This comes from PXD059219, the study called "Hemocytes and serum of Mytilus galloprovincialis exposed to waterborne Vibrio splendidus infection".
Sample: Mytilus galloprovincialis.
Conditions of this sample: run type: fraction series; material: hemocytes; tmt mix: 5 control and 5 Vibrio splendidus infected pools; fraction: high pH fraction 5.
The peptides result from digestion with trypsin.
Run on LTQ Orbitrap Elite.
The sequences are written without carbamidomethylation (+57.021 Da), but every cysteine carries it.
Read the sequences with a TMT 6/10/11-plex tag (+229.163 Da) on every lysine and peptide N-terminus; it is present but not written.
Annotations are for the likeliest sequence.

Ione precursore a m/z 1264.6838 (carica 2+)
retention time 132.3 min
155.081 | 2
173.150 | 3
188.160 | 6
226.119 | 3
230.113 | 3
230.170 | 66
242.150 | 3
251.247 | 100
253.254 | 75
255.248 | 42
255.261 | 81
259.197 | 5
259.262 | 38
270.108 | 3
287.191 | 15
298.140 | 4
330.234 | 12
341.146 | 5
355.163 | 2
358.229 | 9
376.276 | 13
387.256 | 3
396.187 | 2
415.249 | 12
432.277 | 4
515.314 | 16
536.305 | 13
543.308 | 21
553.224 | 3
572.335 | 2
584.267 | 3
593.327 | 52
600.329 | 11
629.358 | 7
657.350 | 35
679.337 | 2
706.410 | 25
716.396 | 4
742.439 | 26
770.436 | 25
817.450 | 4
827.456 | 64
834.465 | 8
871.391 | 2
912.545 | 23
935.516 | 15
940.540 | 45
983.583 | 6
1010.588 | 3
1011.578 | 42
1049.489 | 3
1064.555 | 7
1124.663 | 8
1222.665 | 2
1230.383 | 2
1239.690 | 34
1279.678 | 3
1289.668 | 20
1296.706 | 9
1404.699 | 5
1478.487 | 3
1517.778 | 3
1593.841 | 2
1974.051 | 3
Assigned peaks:
| m/z | ion |
|---|---|
| 376.276 | y1 |
| 536.305 | y2 |
| 593.327 | y3 |
| 706.410 | y4 |
| 834.465 | y5 |
| 935.516 | y6 |
| 1064.555 | y7 |
| 1289.668 | y10 |
| 1404.699 | y11 |
| 1517.778 | y12 |
| 287.191 | b1 |
| 358.229 | b2 |
| 415.249 | b3 |
| 543.308 | b4 |
| 600.329 | b5 |
| 657.350 | b6 |
| 770.436 | b7 |
| 827.456 | b8 |
| 940.540 | b9 |
| 1011.578 | b10 |
| 1124.663 | b11 |
| 1239.690 | b12 |
| 1296.706 | b13 |
| 1593.841 | b16 |
| 817.450 | y5-NH3 |
| 1222.665 | b12-NH3 |
| 1279.678 | b13-NH3 |
| 259.197 | a1 |
| 330.234 | a2 |
| 387.256 | a3 |
| 515.314 | a4 |
| 572.335 | a5 |
| 629.358 | a6 |
| 742.439 | a7 |
| 912.545 | a9 |
| 983.583 | a10 |
| 155.081 | int. GP |
| 226.119 | int. GPA |
| 230.113 | int. TQ |
| 242.150 | int. QI |
| 270.108 | int. DGP |
| 298.140 | int. PAE |
| 341.146 | int. DGPA |
| 355.163 | int. GPAE |
| 230.170 | cleaved tag |
Possible identities: {"GAGQGGLGLAIDGPAETQIGCK": "99%"}
Modified residues: only the fixed ones | Formula: C102[13C]8H184N28[15N]2O35S | Theoretical neutral mass: 2527.3470 Da | Matched intensity: 65% | Bonds covered: 20 of 21 | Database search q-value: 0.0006 | Order taken from the database: P14-A15